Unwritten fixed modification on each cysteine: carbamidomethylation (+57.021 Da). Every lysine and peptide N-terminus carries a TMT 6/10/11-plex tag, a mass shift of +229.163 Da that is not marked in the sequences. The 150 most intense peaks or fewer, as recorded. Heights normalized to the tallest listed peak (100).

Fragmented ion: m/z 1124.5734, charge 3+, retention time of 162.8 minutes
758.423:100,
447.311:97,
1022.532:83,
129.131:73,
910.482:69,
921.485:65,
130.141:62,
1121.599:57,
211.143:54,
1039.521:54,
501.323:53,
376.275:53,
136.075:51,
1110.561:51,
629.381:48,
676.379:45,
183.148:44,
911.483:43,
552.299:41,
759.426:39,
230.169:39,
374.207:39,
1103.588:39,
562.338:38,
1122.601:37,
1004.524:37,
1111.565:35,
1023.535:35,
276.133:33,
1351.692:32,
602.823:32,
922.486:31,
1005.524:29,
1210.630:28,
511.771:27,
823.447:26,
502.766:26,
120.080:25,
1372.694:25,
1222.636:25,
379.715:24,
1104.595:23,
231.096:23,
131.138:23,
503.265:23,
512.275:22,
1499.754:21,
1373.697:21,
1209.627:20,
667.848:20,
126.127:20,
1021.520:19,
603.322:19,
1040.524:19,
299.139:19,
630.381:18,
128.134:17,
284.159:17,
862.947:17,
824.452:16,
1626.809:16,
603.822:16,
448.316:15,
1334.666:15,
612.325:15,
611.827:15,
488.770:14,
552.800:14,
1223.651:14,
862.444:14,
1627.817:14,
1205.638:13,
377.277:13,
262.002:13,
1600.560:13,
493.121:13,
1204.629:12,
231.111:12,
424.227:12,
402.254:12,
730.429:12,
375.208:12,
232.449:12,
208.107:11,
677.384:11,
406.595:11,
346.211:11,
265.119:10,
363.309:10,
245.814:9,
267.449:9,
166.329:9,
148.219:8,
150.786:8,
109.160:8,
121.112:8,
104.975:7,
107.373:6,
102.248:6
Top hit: TAVQEYTVTEFQPLYYVAESFNDAK [0.99]
Precursor error: -0.9 ppm; Backbone bonds with an ion: 19 of 24; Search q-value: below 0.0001; Protein match: phenylalanine 4-monooxygenase (PAH, A0ABI7Y261); Position in protein: 371-395; Observed mass: 3370.698 Da; Stretches of unproven order: T1-A2, T9-E10, F11-Q12, P13-Y15
Annotated peaks:
758.423  b(5)
447.311  y(2)
1022.532  b(7)
129.131  reporter
910.482  y(6)
921.485  b(6)
130.141  reporter
1121.599  b(8)
211.143  internal-PL
1039.521  y(7)
501.323  b(3)
376.275  y(1)
136.075  imm Y
1110.561  y(8)
629.381  b(4)
676.379  y(4)
183.148  internal-PL-CO
911.483  y(6) 13C
759.426  b(5) 13C
230.169  whole tag
374.207  internal-PLY
1103.588  b(8)-H2O
562.338  y(3)
1122.601  b(8) 13C
1004.524  b(7)-H2O
1111.565  y(8) 13C
1023.535  b(7) 13C
276.133  internal-FQ
1351.692  b(10)
922.486  b(6) 13C
1005.524  b(7)-H2O 13C
1210.630  y(9) 13C
823.447  y(5)
120.080  imm F
1372.694  y(10)
1104.595  b(8)-H2O 13C
231.096  internal-TE
131.138  reporter
1373.697  y(10) 13C
1209.627  y(9)
126.127  reporter
1021.520  y(7)-H2O
1040.524  y(7) 13C
630.381  b(4) 13C
128.134  reporter
824.452  y(5) 13C
1626.809  b(12)
448.316  y(2) 13C
1334.666  b(10)-NH3
1627.817  b(12) 13C
1205.638  b(9)-H2O 13C
377.277  y(1) 13C
1204.629  b(9)-H2O
402.254  b(2)
730.429  a(5)
375.208  internal-PLY 13C
677.384  y(4) 13C
265.119  internal-YT

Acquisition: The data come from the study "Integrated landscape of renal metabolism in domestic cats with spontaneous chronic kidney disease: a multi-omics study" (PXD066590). The origin of the sample is Felis catus. Sample conditions: material: kidney cortex. The proteins had been digested by trypsin. Instrument: Orbitrap Fusion Lumos.